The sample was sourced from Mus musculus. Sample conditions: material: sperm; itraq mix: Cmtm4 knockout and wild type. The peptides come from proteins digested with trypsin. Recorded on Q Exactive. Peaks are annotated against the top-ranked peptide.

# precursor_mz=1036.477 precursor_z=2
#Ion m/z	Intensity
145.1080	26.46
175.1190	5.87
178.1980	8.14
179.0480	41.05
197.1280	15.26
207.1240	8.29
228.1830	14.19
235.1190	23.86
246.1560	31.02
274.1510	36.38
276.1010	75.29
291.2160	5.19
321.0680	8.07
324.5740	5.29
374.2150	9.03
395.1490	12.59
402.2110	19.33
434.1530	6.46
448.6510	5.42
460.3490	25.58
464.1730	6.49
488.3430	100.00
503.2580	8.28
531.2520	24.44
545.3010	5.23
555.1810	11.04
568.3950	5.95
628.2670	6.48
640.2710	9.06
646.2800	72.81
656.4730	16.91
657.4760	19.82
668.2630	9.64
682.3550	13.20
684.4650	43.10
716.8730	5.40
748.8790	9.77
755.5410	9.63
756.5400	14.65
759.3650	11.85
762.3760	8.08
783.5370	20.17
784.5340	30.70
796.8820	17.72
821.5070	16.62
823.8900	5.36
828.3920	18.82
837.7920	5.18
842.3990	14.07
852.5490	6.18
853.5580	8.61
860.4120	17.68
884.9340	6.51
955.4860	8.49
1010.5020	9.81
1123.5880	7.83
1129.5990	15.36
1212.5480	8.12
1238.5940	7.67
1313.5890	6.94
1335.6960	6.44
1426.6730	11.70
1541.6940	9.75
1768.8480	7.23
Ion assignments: {"179.0480": "y1+ +C[Carbamidomethyl]", "276.1010": "y2+ +P", "1212.5480": "y9+", "1313.5890": "y10+ +T", "1426.6730": "y11+ +L", "1541.6940": "y12+ +D", "274.1510": "b1+ +[iTRAQ4plex]-E", "402.2110": "b2+ +Q", "531.2520": "b3+ +E", "646.2800": "b4+ +D", "759.3650": "b5+ +L", "860.4120": "b6+ +T", "1129.5990": "b8+ +LR", "682.3550": "b10++ +PH", "762.3760": "b11++ +C[Carbamidomethyl]", "842.3990": "b12++ +C[Carbamidomethyl]", "628.2670": "b4-H2O+", "955.4860": "b7-H2O+", "246.1560": "a1+", "374.2150": "a2+", "503.2580": "a3+", "207.1240": "internal PH-CO", "235.1190": "internal PH", "321.0680": "internal C[Carbamidomethyl]C[Carbamidomethyl]", "395.1490": "internal PHC[Carbamidomethyl]", "434.1530": "internal C[Carbamidomethyl]C[Carbamidomethyl]L", "555.1810": "internal PHC[Carbamidomethyl]C[Carbamidomethyl]", "668.2630": "internal PHC[Carbamidomethyl]C[Carbamidomethyl]L", "145.1080": "whole tag"}
First choice: [iTRAQ4plex]-EQEDLTLRPHC[Carbamidomethyl]C[Carbamidomethyl]LPC[Carbamidomethyl]
Chance of being right: 99%
Modifications: an iTRAQ 4-plex tag on the N-terminus, carbamidomethylation on C11, carbamidomethylation on C12 and carbamidomethylation on C15
Calculated mass: 2070.9407 Da
Cleavages seen: 12 of 14
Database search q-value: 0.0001
Precursor neutral mass: 2070.939 Da
Specificity: one end was not made by the enzyme